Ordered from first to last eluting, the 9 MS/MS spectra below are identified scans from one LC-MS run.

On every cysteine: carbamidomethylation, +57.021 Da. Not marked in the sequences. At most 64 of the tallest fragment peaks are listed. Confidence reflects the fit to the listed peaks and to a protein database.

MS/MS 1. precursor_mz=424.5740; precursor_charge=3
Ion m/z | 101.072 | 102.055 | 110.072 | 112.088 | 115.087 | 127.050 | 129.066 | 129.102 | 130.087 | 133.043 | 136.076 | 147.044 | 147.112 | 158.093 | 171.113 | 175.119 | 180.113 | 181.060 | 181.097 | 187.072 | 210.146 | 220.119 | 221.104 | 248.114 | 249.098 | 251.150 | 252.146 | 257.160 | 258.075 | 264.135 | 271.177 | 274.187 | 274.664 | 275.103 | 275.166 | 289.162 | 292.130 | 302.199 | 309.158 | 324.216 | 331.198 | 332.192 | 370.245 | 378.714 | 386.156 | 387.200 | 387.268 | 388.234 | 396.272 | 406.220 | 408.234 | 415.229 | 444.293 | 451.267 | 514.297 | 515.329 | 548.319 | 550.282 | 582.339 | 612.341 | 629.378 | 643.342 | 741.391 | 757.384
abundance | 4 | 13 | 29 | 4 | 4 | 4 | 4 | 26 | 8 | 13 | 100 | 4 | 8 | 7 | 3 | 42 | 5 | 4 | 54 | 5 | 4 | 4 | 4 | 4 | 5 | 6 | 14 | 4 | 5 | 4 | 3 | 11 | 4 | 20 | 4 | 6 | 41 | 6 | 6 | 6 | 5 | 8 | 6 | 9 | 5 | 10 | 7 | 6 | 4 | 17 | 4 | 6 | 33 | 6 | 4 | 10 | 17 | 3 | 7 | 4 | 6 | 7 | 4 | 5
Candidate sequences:
  KAAVSGENAGLVR: 99%
Chemical formula: C53H94N18O18 | Precursor mass error: +0.6 ppm | Neutral mass: 1270.700 Da
Fragment annotation:
175.119  y1
274.187  y2
387.268  y3
444.293  y4
515.329  y5
629.378  y6
271.177  b3
370.245  b4
514.297  b6
643.342  b7
757.384  b8
158.093  y1-17
257.160  y2-17
612.341  y6-17
741.391  y7-17
102.055  immonium E
112.088  immonium R-17

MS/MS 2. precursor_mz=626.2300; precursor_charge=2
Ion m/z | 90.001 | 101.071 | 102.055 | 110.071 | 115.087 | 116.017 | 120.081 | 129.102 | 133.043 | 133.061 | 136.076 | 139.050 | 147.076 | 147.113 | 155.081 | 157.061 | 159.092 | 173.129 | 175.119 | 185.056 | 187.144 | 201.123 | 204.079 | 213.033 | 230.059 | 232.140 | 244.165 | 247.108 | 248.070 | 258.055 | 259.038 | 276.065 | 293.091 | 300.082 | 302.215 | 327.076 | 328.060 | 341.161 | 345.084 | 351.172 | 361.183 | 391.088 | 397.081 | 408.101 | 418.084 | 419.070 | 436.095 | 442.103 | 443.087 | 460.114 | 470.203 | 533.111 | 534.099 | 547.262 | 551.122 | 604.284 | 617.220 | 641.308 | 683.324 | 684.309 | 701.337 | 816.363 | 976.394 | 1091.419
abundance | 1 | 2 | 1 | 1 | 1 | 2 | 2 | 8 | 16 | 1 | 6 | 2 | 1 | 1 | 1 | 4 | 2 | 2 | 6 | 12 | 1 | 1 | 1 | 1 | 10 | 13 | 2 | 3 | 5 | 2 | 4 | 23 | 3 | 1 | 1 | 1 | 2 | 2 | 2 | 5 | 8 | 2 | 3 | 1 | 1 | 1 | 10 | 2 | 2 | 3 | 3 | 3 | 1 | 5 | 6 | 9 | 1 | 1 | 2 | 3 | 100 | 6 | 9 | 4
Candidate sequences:
  CDCDPGWEGR: 99%
Chemical formula: C49H70N16O19S2 | Precursor mass error: +0.8 ppm | Neutral mass: 1250.445 Da
Fragment annotation:
175.119  y1
232.140  y2
361.183  y3
547.262  y4
604.284  y5
701.337  y6
351.172  y6^2
816.363  y7
976.394  y8
1091.419  y9
276.065  b2
436.095  b3
551.122  b4
683.324  y6-18
684.309  y6-17
258.055  b2-18
418.084  b3-18
533.111  b4-18
133.043  a1
248.070  a2
408.101  a3
617.220  precursor-18^2
155.081  internal PG
341.161  internal PGW
470.203  internal PGWE
102.055  immonium E
159.092  immonium W

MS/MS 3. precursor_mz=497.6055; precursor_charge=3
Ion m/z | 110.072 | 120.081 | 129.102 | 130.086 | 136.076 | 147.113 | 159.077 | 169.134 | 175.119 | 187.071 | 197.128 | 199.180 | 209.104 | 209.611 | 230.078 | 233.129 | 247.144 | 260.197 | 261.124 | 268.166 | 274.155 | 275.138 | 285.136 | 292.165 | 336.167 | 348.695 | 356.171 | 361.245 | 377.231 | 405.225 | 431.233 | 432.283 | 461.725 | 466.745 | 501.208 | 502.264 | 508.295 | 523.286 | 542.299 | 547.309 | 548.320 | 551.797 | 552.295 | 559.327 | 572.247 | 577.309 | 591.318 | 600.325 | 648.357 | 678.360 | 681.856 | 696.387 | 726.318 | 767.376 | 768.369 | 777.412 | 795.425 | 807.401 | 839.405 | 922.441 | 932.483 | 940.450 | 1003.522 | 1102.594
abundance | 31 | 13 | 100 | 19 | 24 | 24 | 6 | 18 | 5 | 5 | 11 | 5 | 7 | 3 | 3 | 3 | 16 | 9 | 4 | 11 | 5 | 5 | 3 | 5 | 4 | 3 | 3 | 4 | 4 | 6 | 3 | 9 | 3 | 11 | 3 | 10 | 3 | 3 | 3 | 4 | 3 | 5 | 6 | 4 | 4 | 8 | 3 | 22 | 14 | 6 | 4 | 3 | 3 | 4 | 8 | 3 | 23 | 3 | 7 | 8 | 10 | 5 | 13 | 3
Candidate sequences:
  KYPVAHFTDATLK: 99%
Chemical formula: C70H107N17O19 | Precursor mass error: +1.2 ppm | Neutral mass: 1489.795 Da
Fragment annotation:
147.113  y1
260.197  y2
361.245  y3
432.283  y4
547.309  y5
274.155  y5^2
648.357  y6
795.425  y7
932.483  y8
466.745  y8^2
1003.522  y9
502.264  y9^2
1102.594  y10
551.797  y10^2
600.325  y11^2
681.856  y12^2
292.165  b2
559.327  b5
696.387  b6
348.695  b6^2
129.102  y1-18
130.086  y1-17
777.412  y7-18
591.318  y11-18^2
275.138  b2-17
542.299  b5-17
159.077  internal DA-28
169.134  internal PV-28
187.071  internal DA
197.128  internal PV
209.104  internal AH
233.129  internal YP-28
261.124  internal YP
268.166  internal PVA
285.136  internal HF
356.171  internal AHF
405.225  internal PVAH
501.208  internal HFTD
552.295  internal PVAHF
110.072  immonium H
120.081  immonium F
136.076  immonium Y

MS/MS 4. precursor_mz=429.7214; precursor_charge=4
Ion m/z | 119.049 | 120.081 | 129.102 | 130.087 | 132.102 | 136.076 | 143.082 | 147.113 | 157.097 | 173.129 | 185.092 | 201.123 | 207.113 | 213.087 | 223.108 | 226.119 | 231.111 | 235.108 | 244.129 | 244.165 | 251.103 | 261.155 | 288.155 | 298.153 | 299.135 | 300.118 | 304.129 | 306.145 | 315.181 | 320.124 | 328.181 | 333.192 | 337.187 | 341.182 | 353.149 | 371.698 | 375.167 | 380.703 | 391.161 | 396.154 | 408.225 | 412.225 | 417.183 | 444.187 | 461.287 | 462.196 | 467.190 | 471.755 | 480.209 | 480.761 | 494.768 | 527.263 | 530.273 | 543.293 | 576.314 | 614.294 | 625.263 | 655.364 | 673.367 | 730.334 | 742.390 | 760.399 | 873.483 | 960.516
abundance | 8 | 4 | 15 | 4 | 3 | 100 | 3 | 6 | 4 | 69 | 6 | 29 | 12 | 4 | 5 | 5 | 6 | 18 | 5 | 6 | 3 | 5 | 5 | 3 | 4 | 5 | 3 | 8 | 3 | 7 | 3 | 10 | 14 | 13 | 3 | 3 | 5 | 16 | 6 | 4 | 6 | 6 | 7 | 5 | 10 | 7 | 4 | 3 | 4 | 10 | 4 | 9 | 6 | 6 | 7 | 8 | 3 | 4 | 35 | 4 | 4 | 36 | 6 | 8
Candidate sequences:
  YAASSYLSLSPDKWK: 99%
Chemical formula: C80H118N18O24 | Precursor mass error: -0.1 ppm | Neutral mass: 1714.856 Da
Fragment annotation:
147.113  y1
333.192  y2
461.287  y3
576.314  y4
673.367  y5
337.187  y5^2
760.399  y6
380.703  y6^2
873.483  y7
960.516  y8
480.761  y8^2
235.108  b2
306.145  b3
480.209  b5
129.102  y1-18
130.087  y1-17
315.181  y2-18
328.181  y5-18^2
742.390  y6-18
371.698  y6-18^2
471.755  y8-18^2
375.167  b4-18
462.196  b5-18
625.263  b6-18
207.113  a2
143.082  internal AA
157.097  internal SP-28
173.129  internal LS-28
185.092  internal SP
201.123  internal LS
213.087  internal PD
223.108  internal SY-28
244.129  internal DK
251.103  internal SY
288.155  internal SLS
300.118  internal SPD
341.182  internal PDK
527.263  internal PDKW
136.076  immonium Y

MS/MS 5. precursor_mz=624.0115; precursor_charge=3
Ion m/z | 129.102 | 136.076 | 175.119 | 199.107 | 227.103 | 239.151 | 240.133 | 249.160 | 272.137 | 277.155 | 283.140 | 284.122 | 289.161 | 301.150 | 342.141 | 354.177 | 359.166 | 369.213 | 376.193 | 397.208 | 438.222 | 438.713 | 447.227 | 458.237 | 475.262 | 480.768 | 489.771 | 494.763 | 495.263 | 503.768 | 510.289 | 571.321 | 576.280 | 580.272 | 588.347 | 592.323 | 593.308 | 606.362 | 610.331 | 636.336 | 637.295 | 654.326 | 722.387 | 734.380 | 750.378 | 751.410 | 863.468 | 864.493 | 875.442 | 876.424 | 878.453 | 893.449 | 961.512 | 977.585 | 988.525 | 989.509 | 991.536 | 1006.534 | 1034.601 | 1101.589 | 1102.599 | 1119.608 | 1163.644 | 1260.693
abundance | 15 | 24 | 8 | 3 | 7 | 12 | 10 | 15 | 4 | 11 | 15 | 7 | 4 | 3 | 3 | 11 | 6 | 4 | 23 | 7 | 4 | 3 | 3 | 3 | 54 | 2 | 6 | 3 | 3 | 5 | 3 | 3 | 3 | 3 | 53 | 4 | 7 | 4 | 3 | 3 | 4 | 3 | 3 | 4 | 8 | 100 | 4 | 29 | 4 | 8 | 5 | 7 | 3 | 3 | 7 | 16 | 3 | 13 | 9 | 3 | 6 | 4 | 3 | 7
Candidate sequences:
  QKPGQAPEGLIYLVSNR: 99%
Chemical formula: C83H136N24O25 | Precursor mass error: +1.0 ppm | Neutral mass: 1869.013 Da
Fragment annotation:
175.119  y1
289.161  y2
376.193  y3
475.262  y4
588.347  y5
751.410  y6
864.493  y7
977.585  y8
1034.601  y9
1163.644  y10
1260.693  y11
610.331  b6
893.449  b9
447.227  b9^2
1006.534  b10
503.768  b10^2
1119.608  b11
272.137  y2-17
359.166  y3-17
458.237  y4-17
571.321  y5-17
734.380  y6-17
239.151  b2-18
240.133  b2-17
592.323  b6-18
593.308  b6-17
875.442  b9-18
876.424  b9-17
438.222  b9-18^2
438.713  b9-17^2
988.525  b10-18
989.509  b10-17
494.763  b10-18^2
1102.599  b11-17
199.107  internal PE-28
227.103  internal PE
249.160  internal IY-28
277.155  internal IY
283.140  internal PGQ
284.122  internal PEG
301.150  internal VSN
354.177  internal PGQA
397.208  internal PEGL
510.289  internal PEGLI
580.272  internal PGQAPE
136.076  immonium Y
495.263  b10-18^2 13C

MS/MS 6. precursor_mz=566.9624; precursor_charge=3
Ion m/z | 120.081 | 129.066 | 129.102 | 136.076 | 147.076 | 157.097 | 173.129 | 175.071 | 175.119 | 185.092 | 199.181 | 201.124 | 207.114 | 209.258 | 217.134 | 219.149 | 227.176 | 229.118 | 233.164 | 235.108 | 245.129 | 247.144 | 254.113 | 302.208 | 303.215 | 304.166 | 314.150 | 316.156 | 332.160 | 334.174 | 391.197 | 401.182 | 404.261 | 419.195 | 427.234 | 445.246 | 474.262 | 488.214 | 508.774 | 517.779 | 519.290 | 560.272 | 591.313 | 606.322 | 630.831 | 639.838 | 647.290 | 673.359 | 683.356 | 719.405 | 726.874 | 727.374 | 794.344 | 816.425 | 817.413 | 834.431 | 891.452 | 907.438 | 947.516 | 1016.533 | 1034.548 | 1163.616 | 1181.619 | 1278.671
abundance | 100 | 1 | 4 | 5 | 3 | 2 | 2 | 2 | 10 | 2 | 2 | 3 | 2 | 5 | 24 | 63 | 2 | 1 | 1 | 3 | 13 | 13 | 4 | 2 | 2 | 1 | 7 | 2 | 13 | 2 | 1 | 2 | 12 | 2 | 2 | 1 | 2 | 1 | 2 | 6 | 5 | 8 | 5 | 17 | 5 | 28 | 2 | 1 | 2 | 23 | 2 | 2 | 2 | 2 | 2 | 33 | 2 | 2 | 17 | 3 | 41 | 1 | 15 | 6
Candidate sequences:
  FVSSPFSLDLSDTKR: 99%
Chemical formula: C76H119N19O25 | Precursor mass error: +1.7 ppm | Neutral mass: 1697.865 Da
Fragment annotation:
175.119  y1
303.215  y2
404.261  y3
519.290  y4
606.322  y5
719.405  y6
834.431  y7
947.516  y8
474.262  y8^2
1034.548  y9
517.779  y9^2
1181.619  y10
591.313  y10^2
1278.671  y11
639.838  y11^2
683.356  y12^2
726.874  y13^2
247.144  b2
334.174  b3
816.425  y7-18
817.413  y7-17
1016.533  y9-18
508.774  y9-18^2
1163.616  y10-18
630.831  y11-18^2
219.149  a2
147.076  internal SS-28
157.097  internal SP-28
173.129  internal SL-28
175.071  internal SS
185.092  internal SP
201.124  internal SL
207.114  internal FS-28
217.134  internal PF-28
229.118  internal LD
235.108  internal FS
245.129  internal PF
314.150  internal SPF-18
332.160  internal SPF
419.195  internal SSPF
445.246  internal PFSL
560.272  internal PFSLD
673.359  internal PFSLDL
120.081  immonium F
727.374  y13^2 13C

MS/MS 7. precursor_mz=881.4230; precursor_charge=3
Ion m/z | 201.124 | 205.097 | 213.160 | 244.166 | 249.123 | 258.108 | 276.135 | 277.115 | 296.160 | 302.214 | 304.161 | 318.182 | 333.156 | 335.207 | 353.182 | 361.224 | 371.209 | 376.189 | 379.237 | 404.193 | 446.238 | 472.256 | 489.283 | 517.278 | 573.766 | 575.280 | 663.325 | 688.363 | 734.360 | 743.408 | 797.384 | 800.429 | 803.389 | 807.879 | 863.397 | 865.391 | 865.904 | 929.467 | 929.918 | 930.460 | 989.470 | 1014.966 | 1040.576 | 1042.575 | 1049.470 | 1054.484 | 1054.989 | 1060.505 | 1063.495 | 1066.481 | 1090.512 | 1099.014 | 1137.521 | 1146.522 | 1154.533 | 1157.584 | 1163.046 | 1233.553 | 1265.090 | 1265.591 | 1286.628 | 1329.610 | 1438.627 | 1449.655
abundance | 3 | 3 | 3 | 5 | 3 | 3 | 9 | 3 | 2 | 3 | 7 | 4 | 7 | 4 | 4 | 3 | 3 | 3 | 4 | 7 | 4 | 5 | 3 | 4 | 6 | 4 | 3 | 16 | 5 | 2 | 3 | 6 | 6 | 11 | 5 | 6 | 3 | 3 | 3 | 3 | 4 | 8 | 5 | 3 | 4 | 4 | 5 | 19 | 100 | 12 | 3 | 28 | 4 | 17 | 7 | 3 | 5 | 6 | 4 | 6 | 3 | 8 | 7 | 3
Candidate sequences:
  LGFQAPGLEDREPGDAWDLAAEER: 99%
Chemical formula: C115H172N32O40 | Precursor mass error: +2.4 ppm | Neutral mass: 2641.247 Da
Fragment annotation:
304.161  y2
575.280  y5
688.363  y6
803.389  y7
989.470  y8
1060.505  y9
1329.610  y12
807.879  y14^2
865.391  y15^2
929.918  y16^2
1014.966  y18^2
1063.495  y19^2
1099.014  y20^2
1163.046  y21^2
1265.090  y23^2
318.182  b3
446.238  b4
517.278  b5
734.360  b14^2
1054.484  y19-18^2
1054.989  y19-17^2
1090.512  y20-17^2
1154.533  y21-17^2
489.283  a5
205.097  internal GF
276.135  internal FQ
333.156  internal GFQ
404.193  internal GFQA
1265.591  y23^2 13C

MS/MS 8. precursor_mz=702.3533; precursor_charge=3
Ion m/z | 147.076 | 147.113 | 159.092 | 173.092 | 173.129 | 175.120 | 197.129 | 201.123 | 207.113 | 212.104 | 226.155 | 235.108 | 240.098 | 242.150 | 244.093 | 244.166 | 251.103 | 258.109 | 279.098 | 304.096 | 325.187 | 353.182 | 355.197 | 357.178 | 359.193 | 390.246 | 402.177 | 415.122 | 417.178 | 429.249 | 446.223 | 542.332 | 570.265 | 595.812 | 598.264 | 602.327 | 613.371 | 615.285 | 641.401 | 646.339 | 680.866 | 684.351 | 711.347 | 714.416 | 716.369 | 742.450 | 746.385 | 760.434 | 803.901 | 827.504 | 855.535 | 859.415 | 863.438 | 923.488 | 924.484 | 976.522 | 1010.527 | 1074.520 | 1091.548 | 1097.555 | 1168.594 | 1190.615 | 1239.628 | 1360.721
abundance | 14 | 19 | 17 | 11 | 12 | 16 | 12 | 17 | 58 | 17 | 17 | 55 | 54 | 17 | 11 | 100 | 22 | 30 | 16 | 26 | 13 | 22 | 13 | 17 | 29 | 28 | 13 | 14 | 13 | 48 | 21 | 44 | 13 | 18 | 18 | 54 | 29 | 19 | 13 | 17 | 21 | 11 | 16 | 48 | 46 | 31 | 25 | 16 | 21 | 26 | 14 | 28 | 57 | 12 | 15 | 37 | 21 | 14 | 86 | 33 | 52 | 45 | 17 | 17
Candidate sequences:
  EQLQDMGLVDLFNPDKSR: 90%
Chemical formula: C90H145N25O31S | Precursor mass error: +5.8 ppm | Neutral mass: 2104.038 Da
Fragment annotation:
175.120  y1
390.246  y3
602.327  y5
716.369  y6
863.438  y7
976.522  y8
1091.548  y9
1190.615  y10
595.812  y10^2
1360.721  y12
680.866  y12^2
746.385  y13^2
803.901  y14^2
258.109  b2
1074.520  y9-17
859.415  y15-17^2
240.098  b2-18
353.182  b3-18
304.096  internal DMG
357.178  internal LQD
417.178  internal DMGL

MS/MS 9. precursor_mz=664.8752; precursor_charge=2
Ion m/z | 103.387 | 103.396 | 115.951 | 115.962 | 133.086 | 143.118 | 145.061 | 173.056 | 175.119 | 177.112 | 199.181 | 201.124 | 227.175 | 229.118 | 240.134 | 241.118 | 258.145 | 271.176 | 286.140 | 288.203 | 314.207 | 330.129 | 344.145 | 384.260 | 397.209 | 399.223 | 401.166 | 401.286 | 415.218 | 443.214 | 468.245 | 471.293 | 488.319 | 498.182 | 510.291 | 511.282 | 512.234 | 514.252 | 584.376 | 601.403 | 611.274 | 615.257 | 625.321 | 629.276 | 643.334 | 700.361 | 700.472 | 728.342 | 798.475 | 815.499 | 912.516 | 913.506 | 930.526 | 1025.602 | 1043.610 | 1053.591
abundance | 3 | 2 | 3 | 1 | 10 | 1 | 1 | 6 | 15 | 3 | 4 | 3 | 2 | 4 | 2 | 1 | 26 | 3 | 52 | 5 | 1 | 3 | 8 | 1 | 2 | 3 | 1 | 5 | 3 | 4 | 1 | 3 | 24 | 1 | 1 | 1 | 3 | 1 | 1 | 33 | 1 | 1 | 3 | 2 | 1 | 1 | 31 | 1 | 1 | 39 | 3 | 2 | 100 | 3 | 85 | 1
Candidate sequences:
  DGIIDDVISLIR: 99%
Chemical formula: C58H101N15O20 | Precursor mass error: +0.8 ppm | Neutral mass: 1327.736 Da
Fragment annotation:
175.119  y1
288.203  y2
401.286  y3
488.319  y4
601.403  y5
700.472  y6
815.499  y7
930.526  y8
1043.610  y9
173.056  b2
286.140  b3
399.223  b4
514.252  b5
629.276  b6
728.342  b7
271.176  y2-17
384.260  y3-17
471.293  y4-17
584.376  y5-17
798.475  y7-17
912.516  y8-18
913.506  y8-17
1025.602  y9-18
145.061  a2
258.145  a3
199.181  internal II-28
201.124  internal IS
227.175  internal II
229.118  internal ID
314.207  internal ISL
330.129  internal DDV
344.145  internal IDD
415.218  internal DVIS
443.214  internal IDDV

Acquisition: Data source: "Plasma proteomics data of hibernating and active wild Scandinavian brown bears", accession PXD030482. This sample is of Ursus arctos arctos origin. Plasma proteomics of wild subadult Scandinavian brown bears sampled during hibernation (winter) and in the active state (summer). Paired winter and summer samples from the same bears allow identification of proteins linked to hibernation physiology. EDTA plasma denatured with deoxycholate, reduced, alkylated, 50K MWCO filtration, permeate trypsin digested, StageTip desalted; nanoLC (C18, 60 min gradient) Q Exactive HF, data-dependent top-20 HCD, positive mode. Sample details: material: blood plasma (EDTA); extract: 50K MWCO filter permeate. Proteins were subjected to digestion with trypsin. Fragment spectra were generated by HCD and measured on Q Exactive HF.